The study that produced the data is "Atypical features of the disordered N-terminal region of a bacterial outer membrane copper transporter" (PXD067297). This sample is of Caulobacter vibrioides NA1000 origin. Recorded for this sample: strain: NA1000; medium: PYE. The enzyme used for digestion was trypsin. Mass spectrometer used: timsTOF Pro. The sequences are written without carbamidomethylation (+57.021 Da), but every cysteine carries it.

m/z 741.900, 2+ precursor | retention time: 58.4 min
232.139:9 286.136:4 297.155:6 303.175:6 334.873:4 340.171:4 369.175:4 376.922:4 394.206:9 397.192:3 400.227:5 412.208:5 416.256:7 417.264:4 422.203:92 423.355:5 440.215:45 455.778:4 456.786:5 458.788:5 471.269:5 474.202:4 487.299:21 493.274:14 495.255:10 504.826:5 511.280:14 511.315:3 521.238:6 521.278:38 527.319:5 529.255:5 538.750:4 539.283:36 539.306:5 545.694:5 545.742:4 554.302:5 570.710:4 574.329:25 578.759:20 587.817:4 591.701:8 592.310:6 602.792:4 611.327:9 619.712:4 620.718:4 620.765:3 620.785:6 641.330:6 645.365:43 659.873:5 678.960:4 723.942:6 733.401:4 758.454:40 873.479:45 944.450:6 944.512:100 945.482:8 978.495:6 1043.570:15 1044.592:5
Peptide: [Gln->pyro-Glu]-QINTVADLASAIAGR
Confidence: 0.99
Theoretical neutral mass: 1481.7838 Da
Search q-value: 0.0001
Protein: DegP/HtrA-family serine protease (CCNA_01341, A0A0H3C696)
Protein positions: 439-453
Measured neutral mass: 1481.785 Da
Peak labels: y2+ at 232.139, int(VAD) at 286.136, y3+ at 303.175, y4+ at 416.256, b4-H2O+ at 422.203, b4+ at 440.215, y5+ at 487.299, b5-H2O+ at 521.278, b5+ at 539.283, y6+ at 574.329, b6-H2O+ at 592.310, y7+ at 645.365, y8+ at 758.454, y9+ at 873.479, y10+ at 944.512, b10-H2O+ at 978.495, y11+ at 1043.570